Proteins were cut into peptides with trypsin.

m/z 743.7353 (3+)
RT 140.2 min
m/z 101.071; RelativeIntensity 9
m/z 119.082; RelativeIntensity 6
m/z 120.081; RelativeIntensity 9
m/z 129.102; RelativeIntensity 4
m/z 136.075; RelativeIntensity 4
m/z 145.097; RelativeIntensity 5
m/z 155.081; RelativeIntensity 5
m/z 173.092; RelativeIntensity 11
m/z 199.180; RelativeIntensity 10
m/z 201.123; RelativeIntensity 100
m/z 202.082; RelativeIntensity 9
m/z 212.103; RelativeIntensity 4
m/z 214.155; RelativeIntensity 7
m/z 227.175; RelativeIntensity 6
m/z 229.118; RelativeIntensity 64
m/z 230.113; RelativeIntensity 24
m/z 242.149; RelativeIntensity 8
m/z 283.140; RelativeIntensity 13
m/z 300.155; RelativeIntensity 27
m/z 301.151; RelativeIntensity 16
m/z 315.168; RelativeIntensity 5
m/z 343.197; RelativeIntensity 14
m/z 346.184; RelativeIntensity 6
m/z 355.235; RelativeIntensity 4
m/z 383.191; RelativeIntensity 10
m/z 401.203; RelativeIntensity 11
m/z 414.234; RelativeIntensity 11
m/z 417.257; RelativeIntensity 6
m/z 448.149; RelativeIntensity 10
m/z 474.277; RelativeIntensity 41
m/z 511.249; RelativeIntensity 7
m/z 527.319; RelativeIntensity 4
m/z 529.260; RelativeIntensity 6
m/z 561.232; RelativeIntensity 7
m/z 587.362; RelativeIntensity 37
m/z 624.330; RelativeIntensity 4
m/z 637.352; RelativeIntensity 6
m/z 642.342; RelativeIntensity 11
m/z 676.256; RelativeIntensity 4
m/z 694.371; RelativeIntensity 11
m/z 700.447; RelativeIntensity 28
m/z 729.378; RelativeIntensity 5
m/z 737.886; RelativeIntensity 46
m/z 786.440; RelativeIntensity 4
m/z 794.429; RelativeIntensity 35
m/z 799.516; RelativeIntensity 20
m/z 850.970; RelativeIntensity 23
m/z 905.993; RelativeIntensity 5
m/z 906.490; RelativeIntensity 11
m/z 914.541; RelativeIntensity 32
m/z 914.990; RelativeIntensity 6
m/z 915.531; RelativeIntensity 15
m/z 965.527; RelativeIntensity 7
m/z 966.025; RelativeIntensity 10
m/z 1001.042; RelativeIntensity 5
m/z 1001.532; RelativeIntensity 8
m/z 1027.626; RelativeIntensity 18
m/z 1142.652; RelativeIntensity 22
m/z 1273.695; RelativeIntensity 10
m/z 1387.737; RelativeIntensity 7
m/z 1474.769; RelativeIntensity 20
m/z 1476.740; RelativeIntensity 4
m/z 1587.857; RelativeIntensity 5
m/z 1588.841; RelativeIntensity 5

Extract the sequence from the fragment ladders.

The precursor sits at m/z 743.7353 with charge 3+, so the neutral mass is 2228.184 Da.

y series, C-terminal end first, starting from the mass of water plus a proton (19.018):
y ion 417.257: +398.239 = an unresolved gap
y ion 474.277: +57.020 = G
y ion 587.362: +113.085 = L/I
y ion 700.447: +113.085 = L/I
y ion 799.516: +99.069 = V
y ion 914.541: +115.025 = D
y ion 1027.626: +113.085 = L/I
y ion 1142.652: +115.026 = D
y ion 1273.695: +131.043 = M
y ion 1387.737: +114.042 = N
y ion 1474.769: +87.032 = S
y ion 1587.857: +113.088 = L/I
Subtracting the last y ion from MH+: 641.33 = an unresolved gap

The b series goes from the N-terminus, and its starting value is a proton (1.007):
b2 229.118: +228.111 = a mass that would fit D + L/I, or E + V, or M + P
b3 300.155: +71.037 = A
b4 401.203: +101.048 = T
b5 529.260: +128.057 = Q
b6 642.342: +113.082 = L/I

So far the sequence reads (228.111 Da)ATQLLSNMDLDVLLG(398.239 Da), with masses in place of the unread parts. L stands for leucine or isoleucine, which have the same mass.

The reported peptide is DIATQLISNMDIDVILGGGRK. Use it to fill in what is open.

228.111 Da is DI, whose residues add up to 228.111.
398.239 Da is GGRK, whose residues add up to 398.239.
Whole peptide: calculated 2228.183 Da, measured 2228.184.

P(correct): 0.99
Assignments: y4 417.257; y5 474.277; y6 587.362; y7 700.447; y8 799.516; y9 914.541; y10 1027.626; y11 1142.652; y12 1273.695; y12++ 637.352; y13 1387.737; y13++ 694.371; y14 1474.769; y14++ 737.886; y15 1587.857; y15++ 794.429; y16++ 850.970; y18++ 965.527; y19++ 1001.042; b2 229.118; b3 300.155; b4 401.203; b5 529.260; b6 642.342; y1-H2O 129.102; y14-NH3++ 729.378; y17-H2O++ 905.993; y17-NH3++ 906.490; b4-H2O 383.191; b5-H2O 511.249; b6-H2O 624.330; a2 201.123; int. AT-CO 145.097; int. AT-H2O 155.081; int. AT 173.092; int. LI-CO 199.180; int. SN 202.082; int. TQ-H2O 212.103; int. QL-CO 214.155; int. LI 227.175; int. TQ 230.113; int. QL 242.149; int. ATQ-H2O 283.140; int. ATQ 301.151; int. ISN 315.168; int. TQL 343.197; int. QLI 355.235; int. IATQ 414.234; int. SNMD 448.149; imm Q 101.071; y18++ 13C 966.025